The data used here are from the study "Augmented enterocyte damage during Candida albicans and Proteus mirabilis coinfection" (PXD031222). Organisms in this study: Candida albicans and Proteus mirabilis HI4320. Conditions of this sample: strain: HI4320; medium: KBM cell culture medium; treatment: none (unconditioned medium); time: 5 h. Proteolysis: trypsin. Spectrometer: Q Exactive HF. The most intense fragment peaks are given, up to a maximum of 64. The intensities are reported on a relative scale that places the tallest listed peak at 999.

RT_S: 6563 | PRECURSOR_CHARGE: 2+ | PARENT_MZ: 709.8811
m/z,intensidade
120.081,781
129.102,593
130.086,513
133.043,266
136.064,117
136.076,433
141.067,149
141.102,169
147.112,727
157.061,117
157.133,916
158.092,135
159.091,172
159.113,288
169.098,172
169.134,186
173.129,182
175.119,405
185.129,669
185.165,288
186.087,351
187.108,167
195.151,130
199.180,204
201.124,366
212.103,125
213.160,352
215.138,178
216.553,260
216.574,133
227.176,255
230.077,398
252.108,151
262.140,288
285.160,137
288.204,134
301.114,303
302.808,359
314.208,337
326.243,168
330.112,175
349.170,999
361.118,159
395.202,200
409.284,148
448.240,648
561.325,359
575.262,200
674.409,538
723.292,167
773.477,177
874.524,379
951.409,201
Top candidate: LANDMTVLLVSDK
Chance of being right: 0.99
PTMs: none
Molecular formula: C61H107N15O21S
Mass error: -0.7 ppm
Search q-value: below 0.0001
Protein match: Protease 3 (ptrA, B4F2F8)
Residues: 50-62
Protein's organism: Proteus mirabilis
Neutral mass: 1417.748 Da
Residues the ladder does not order: L1-A2, N3-M5
What each peak is:
y(1)	147.112
y(2)	262.140
y(3)	349.170
y(4)	448.240
y(5)	561.325
y(6)	674.409
y(7)	773.477
y(8)	874.524
b(2)	185.129
y(1)-H2O	129.102
y(1)-NH3	130.086
a(2)	157.133
int. AND	301.114
int. TVL	314.208
int. VLL	326.243
int. NDM	361.118